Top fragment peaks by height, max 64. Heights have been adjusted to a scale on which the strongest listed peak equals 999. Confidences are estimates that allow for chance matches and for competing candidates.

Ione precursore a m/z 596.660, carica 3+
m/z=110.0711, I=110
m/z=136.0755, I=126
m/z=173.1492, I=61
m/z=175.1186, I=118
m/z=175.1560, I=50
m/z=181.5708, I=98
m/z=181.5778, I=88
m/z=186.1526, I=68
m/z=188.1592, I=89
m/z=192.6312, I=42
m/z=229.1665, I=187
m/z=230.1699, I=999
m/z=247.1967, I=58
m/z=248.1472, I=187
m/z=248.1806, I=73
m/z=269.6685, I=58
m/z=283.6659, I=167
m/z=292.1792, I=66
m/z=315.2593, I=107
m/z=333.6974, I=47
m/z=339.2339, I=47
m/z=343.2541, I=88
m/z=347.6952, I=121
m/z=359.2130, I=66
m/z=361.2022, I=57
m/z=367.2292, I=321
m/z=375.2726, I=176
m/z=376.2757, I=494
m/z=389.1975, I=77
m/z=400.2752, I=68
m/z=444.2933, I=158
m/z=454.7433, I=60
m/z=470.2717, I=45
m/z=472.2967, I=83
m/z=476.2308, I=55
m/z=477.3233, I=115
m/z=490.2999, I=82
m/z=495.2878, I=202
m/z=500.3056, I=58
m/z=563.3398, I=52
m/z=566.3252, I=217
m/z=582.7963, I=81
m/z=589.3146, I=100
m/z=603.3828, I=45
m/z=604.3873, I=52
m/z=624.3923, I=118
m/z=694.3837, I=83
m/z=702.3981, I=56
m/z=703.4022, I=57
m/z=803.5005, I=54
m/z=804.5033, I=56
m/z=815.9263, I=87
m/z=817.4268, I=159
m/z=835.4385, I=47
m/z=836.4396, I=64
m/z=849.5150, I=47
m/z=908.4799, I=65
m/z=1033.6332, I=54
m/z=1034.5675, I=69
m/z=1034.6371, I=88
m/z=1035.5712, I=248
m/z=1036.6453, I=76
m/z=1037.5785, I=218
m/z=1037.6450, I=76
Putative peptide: (+229.16)-LGYNRDTDFTK(+229.16)
Reliability: firm, 99%
Formula: C74[13C]8H128N18[15N]2O24
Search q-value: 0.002
Order taken from the database: N4-D8
Marked peaks: 376.2757 y1 | 477.3233 y2 | 624.3923 y3 | 343.2541 b1 | 400.2752 b2 | 563.3398 b3 | 582.7963 b8 2+ | 315.2593 a1 | 136.0755 Imm-Y | 230.1699 tag ion

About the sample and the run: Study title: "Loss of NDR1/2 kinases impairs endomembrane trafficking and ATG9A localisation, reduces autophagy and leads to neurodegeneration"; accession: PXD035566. The sample comes from Mus musculus. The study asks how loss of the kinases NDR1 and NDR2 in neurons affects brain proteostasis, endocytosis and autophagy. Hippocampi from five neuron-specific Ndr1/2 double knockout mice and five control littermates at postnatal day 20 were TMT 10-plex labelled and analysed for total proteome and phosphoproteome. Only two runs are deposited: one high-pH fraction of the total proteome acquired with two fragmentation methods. The sample: strain: C57BL/6J background; material: hippocampus; time: postnatal day 20; extract: total proteome (phospho-enrichment flow-through), high-pH reversed-phase fraction; tmt mix: 5 control and 5 Ndr1/2 double knockout hippocampi; fraction: high-pH fraction 4. Digested with trypsin. The peptide ions were fragmented by HCD; the mass spectrometer was Orbitrap Eclipse.